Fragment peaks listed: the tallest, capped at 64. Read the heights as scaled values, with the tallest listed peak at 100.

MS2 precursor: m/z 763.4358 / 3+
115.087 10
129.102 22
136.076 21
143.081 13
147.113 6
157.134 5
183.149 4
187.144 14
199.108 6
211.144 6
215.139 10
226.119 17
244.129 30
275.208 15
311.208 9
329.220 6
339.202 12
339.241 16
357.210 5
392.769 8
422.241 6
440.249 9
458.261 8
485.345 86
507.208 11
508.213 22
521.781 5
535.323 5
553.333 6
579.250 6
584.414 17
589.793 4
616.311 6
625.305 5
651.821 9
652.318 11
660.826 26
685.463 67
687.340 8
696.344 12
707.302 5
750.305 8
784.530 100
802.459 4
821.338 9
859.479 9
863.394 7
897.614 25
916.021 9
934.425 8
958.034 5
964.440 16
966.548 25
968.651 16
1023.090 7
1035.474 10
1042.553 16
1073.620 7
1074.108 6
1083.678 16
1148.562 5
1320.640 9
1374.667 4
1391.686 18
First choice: AATITLNKNDYDAIVTVPIKK (confidence 99%)
Mods: none | Chemical formula: C103H174N26O32 | Monoisotopic mass: 2287.2787 Da | Precursor mass error: +3.0 ppm | Backbone bonds with an ion: 16 of 20 | Source protein: ABC-type transporter, periplasmic subunit (Celly_0154, F0RGG4) | Residues whose order the peaks leave open: K8-D10, P18-I19
Peak identities: 147.113 [y1+], 275.208 [y2+], 485.345 [y4+], 584.414 [y5+], 685.463 [y6+], 784.530 [y7+], 392.769 [y7++], 897.614 [y8+], 968.651 [y9+], 1083.678 [y10+], 802.459 [y14++], 859.479 [y15++], 916.021 [y16++], 966.548 [y17++], 1023.090 [y18++], 1073.620 [y19++], 143.081 [b2+], 244.129 [b3+], 357.210 [b4+], 458.261 [b5+], 1042.553 [b10+], 521.781 [b10++], 1320.640 [b12+], 660.826 [b12++], 1391.686 [b13+], 696.344 [b13++], 129.102 [y1-H2O+], 958.034 [y17-NH3++], 226.119 [b3-H2O+], 339.202 [b4-H2O+], 440.249 [b5-H2O+], 553.333 [b6-H2O+], 651.821 [b12-H2O++], 652.318 [b12-NH3++], 1374.667 [b13-NH3+], 687.340 [b13-H2O++], 115.087 [a2+], 329.220 [a4+], 183.149 [internal-PI-CO], 187.144 [internal-TI-CO], 211.144 [internal-PI], 215.139 [internal-TI], 339.241 [internal-PIK], 136.076 [Y immonium]

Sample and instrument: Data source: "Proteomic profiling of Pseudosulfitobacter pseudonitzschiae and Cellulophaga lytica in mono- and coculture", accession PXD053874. Species in the dataset: Cellulophaga lytica and Pseudosulfitobacter pseudonitzschiae. Sample conditions: material: cells from agar colonies; medium: RMAR agar (1.2% agar). Protein digestion was performed with trypsin. Tandem mass spectra were obtained on Orbitrap Exploris 480 by means of HCD fragmentation.